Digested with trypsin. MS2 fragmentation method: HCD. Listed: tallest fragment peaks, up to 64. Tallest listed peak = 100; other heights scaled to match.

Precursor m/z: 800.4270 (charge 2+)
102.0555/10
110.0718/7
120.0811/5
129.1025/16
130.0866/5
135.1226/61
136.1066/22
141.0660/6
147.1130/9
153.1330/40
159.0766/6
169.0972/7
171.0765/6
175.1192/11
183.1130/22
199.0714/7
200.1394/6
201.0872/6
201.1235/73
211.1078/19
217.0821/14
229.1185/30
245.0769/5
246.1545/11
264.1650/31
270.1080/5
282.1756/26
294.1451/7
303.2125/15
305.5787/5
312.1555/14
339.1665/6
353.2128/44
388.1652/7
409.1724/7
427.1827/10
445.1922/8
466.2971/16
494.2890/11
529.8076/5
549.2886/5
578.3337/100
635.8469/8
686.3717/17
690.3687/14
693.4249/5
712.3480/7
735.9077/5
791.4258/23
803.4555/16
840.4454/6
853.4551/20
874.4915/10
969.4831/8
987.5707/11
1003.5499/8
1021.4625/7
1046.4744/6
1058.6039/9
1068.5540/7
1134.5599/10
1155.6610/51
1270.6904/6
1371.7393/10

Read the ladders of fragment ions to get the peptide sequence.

The 2+ precursor ion, m/z 800.4270, has neutral mass 1598.839 Da.

Here is the y series, read from the C-terminus and starting from water plus a proton (19.018):
y1 153.1330: +134.1152 = K(+6.02)
y2 282.1756: +129.0426 = E
y3 353.2128: +71.0372 = A
y4 466.2971: +113.0843 = L/I
y6 693.4249: +227.1278 = a mass that would fit A + R, or L/I + N, or Q + V
y7 853.4551: +160.0302 = C(+57.02)
y8 987.5707: +134.1156 = K(+6.02)
y9 1058.6039: +71.0332 = A
y10 1155.6610: +97.0571 = P
y11 1270.6904: +115.0294 = D
y12 1371.7393: +101.0489 = T
Between the last y ion and the whole peptide (MH+): 228.11 = a mass that would fit D + L/I, or E + V, or M + P

For the b series, read from the N-terminus and start from a proton (1.007):
b2 229.1185: +228.1112 = a mass that would fit D + L/I, or E + V, or M + P
b4 445.1922: +216.0737 = a mass that would fit D + T, or E + S
b? 1134.5599: +689.3677 = residues left unassigned

The steps fix <228.1112>TDPAK[Label:13C(6)]C[Carbamidomethyl]<227.1278>LAEK[Label:13C(6)], where a mass stands for residues that they leave open. Read L as L or I.

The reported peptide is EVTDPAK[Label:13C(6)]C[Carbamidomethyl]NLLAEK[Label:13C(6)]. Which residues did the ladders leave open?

228.1112 = EV (calculated 228.111)
227.1278 = NL (calculated 227.127)
The peptide's calculated mass is 1598.838 Da.

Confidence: 99%
Assignments: y(1)+ (153.1330); y(2)+ (282.1756); y(3)+ (353.2128); y(4)+ (466.2971); y(6)+ (693.4249); y(7)+ (853.4551); y(8)+ (987.5707); y(8)++ (494.2890); y(9)+ (1058.6039); y(9)++ (529.8076); y(10)+ (1155.6610); y(10)++ (578.3337); y(11)+ (1270.6904); y(11)++ (635.8469); y(12)+ (1371.7393); y(12)++ (686.3717); y(13)++ (735.9077); b(2)+ (229.1185); b(4)+ (445.1922); b(10)+ (1134.5599); y(1)-H2O+ (135.1226); y(1)-NH3+ (136.1066); y(2)-H2O+ (264.1650); b(2)-H2O+ (211.1078); b(3)-H2O+ (312.1555); b(4)-H2O+ (427.1827); a(1)+ (102.0555); a(2)+ (201.1235); prec-H2O++ (791.4258); internal PA (169.0972); internal TD-H2O (199.0714); internal AE (201.0872); internal TD (217.0821); internal PAK[Label:13C(6)] (303.2125); internal C[Carbamidomethyl]NL (388.1652); internal PAK[Label:13C(6)]C[Carbamidomethyl]NL (690.3687)